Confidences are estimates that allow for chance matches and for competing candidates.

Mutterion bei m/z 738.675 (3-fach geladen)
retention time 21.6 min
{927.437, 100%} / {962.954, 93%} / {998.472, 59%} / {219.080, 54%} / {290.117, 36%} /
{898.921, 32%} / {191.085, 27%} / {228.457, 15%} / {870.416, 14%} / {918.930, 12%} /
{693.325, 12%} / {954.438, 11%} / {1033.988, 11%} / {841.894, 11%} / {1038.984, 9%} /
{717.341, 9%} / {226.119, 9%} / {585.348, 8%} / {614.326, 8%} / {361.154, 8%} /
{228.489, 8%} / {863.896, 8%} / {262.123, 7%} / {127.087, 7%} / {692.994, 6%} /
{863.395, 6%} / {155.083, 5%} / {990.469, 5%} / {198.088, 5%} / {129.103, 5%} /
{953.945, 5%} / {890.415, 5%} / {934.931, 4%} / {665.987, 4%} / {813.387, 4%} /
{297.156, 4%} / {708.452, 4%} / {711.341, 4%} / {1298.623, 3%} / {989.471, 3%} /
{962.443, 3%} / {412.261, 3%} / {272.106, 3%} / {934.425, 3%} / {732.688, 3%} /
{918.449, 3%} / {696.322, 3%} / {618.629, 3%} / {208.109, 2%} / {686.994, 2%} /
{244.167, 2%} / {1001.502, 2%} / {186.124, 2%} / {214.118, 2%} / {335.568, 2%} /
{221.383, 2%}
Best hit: M(+15.99)AAAGGGGGGGRYYGGGSEGGRAPK
Match probability: 90%
Competing matches: none
Modifications: oxidation on M1; Calculated monoisotopic mass: 2213.0032 Da; Matched intensity: 80%; Bonds covered: 11 of 24; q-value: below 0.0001; Neutral mass: 2213.003 Da; Order not shown by the fragments: G9-R12, Y13-E19, G20-A23, P24-K25
Labelled peaks:
- y2, 244.167
- y6, 585.348
- y13, 1298.623
- y17(2+), 813.387
- y18(2+), 841.894
- y19(2+), 870.416
- y20(2+), 898.921
- y21(2+), 927.437
- y22(2+), 962.954
- y23(2+), 998.472
- y23(3+), 665.987
- y24(2+), 1033.988
- b2, 219.080
- b3, 290.117
- b4, 361.154
- y1-18, 129.103
- y20-17(2+), 890.415
- y21-17(2+), 918.930
- y22-18(2+), 953.945
- y22-17(2+), 954.438
- y23-18(2+), 989.471
- b2-64, 155.083
- b3-64, 226.119
- b3-18, 272.106
- b4-64, 297.156
- a2, 191.085
- a3, 262.123
- p-64(3+), 717.341
- int AAA, 214.118

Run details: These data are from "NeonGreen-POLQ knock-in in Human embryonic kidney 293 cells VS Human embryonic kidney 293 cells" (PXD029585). Source species: Homo sapiens. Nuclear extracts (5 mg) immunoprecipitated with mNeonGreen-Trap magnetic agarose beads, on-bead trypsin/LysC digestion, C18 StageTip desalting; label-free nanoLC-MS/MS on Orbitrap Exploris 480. The proteins were cleaved with trypsin. The instrument was Orbitrap Exploris 480, and the fragmentation method was HCD.